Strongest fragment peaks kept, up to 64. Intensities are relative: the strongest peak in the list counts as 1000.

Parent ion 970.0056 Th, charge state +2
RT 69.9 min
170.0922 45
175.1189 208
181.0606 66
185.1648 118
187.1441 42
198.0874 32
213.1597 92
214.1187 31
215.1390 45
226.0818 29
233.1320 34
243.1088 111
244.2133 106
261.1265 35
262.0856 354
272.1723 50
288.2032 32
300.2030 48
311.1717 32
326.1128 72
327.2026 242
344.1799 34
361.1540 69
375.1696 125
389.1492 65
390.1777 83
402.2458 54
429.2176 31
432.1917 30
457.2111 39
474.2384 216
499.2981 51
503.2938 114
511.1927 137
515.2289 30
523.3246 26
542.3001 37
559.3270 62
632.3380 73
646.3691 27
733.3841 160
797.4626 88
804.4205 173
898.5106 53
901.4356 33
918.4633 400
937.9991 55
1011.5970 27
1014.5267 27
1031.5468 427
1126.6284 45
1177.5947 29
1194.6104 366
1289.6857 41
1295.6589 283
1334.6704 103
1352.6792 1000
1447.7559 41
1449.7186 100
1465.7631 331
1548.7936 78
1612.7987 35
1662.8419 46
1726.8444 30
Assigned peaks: 175.1189 = y1+ +R, 288.2032 = y2+ +L, 402.2458 = y3+ +N, 503.2938 = y4+ +T, 632.3380 = y5+ +E, 733.3841 = y6+ +T, 804.4205 = y7+ +A, 918.4633 = y8+ +N, 1031.5468 = y9+ +L, 1194.6104 = y10+ +Y, 1295.6589 = y11+ +T, 1352.6792 = y12+ +G, 1465.7631 = y13+ +L, 1612.7987 = y14+ +M(+15.99), 1726.8444 = y15+ +N, 213.1597 = b2+ +IV, 327.2026 = b3+ +N, 474.2384 = b4+ +M(+15.99), 901.4356 = y8-NH3+, 1014.5267 = y9-NH3+, 1177.5947 = y10-NH3+, 1334.6704 = y12-H2O+, 1447.7559 = y13-H2O+, 1548.7936 = y14-CH4SO+, 1662.8419 = y15-CH4SO+, 457.2111 = b4-NH3+, 523.3246 = b5-CH4SO+, 185.1648 = a2+, 937.9991 = prec-CH4SO++, 214.1187 = internal VN, 233.1320 = internal M(+15.99)L-CO, 261.1265 = internal M(+15.99)L, 262.0856 = internal NM(+15.99), 361.1540 = internal VNM(+15.99), 375.1696 = internal NM(+15.99)L, 432.1917 = internal NM(+15.99)LG
Rank 1: IVNM(+15.99)LGTYLNATETNLR
ID confidence: secure, 99%
Error: +4.4 ppm
Bonds covered: 15 of 16
Precursor neutral mass: 1937.997 Da
Likely interfering peptide: NQFVC(+57.02)YDITPQGLQVR/2 at m/z 969.48, with 243.1088 = b2+, 390.1777 = b3+, 797.4626 = y7+, 898.5106 = y8+, 1011.5970 = y9+, 1126.6284 = y10+, 1289.6857 = y11+, 1449.7186 = y12+

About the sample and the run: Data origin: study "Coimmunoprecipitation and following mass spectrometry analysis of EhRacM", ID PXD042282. Sample: Entamoeba histolytica HM-1:IMSS. Conditions of this sample: strain: HM-1:IMSS; material: trophozoites; genotype: empty vector (pEhEx-HA mock); treatment: DSP crosslinking; medium: BIS medium; extract: anti-HA co-immunoprecipitation eluate. The sample was digested using trypsin. Instrument of acquisition: Orbitrap Fusion Lumos.